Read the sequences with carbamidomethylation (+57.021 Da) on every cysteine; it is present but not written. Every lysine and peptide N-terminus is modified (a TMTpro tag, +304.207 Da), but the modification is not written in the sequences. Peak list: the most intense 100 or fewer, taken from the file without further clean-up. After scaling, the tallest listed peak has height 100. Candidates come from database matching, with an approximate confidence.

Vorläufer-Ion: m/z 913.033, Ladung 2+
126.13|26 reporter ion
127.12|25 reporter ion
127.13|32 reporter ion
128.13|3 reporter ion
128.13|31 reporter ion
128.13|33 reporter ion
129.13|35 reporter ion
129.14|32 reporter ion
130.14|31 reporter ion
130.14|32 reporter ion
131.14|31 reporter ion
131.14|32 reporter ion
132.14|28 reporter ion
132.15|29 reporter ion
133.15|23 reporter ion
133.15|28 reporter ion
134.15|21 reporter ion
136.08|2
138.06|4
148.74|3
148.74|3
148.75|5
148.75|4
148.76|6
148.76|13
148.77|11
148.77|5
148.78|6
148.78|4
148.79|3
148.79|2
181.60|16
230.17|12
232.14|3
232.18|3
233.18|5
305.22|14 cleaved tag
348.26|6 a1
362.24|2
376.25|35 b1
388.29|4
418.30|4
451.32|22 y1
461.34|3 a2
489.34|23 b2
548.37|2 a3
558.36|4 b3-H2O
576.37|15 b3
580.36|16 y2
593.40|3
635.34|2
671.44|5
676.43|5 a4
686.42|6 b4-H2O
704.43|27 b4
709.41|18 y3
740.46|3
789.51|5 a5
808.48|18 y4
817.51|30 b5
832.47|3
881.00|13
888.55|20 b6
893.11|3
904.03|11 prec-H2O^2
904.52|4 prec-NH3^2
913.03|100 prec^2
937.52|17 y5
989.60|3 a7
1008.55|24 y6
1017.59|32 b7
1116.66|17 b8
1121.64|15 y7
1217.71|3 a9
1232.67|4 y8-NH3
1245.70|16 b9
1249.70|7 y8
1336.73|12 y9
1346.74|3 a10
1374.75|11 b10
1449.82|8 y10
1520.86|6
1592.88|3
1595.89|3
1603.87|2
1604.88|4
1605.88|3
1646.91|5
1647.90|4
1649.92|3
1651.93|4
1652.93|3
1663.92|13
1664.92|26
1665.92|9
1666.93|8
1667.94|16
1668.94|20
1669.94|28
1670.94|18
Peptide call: ALSQLAEVEEK
ID confidence: high
Modified residues: only the fixed ones
Calculated mass: 1824.0490 Da
Intensity explained: 76%
Bonds covered: 10 of 10
Stretches of unproven order: none

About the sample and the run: Sample from Mus musculus. Digestion: trypsin. Spectra were recorded on Orbitrap Eclipse using HCD fragmentation.